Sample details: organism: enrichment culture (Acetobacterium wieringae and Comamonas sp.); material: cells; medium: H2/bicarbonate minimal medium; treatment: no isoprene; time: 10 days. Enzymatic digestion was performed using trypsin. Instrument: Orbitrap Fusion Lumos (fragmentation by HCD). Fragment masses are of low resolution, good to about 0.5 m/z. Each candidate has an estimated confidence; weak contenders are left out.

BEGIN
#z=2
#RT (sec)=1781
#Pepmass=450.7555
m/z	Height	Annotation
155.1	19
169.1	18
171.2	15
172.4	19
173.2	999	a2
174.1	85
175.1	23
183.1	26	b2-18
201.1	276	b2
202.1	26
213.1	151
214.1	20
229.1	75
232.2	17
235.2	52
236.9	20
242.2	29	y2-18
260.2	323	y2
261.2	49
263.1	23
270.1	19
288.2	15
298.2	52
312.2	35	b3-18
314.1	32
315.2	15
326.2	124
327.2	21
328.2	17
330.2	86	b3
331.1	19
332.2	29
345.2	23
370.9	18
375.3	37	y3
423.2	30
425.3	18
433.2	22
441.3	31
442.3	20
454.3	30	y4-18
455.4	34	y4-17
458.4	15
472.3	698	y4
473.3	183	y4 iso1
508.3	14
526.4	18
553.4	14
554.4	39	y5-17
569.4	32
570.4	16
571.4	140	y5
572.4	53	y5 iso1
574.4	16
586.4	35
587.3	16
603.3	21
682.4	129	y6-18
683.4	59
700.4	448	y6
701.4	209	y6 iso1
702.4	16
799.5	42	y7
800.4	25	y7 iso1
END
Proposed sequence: TVEVPDIK
Estimated probability: 0.99
PTMs: none
Intensity explained: 73%
Bonds covered: 6 of 7
Stretches of unproven order: I7-K8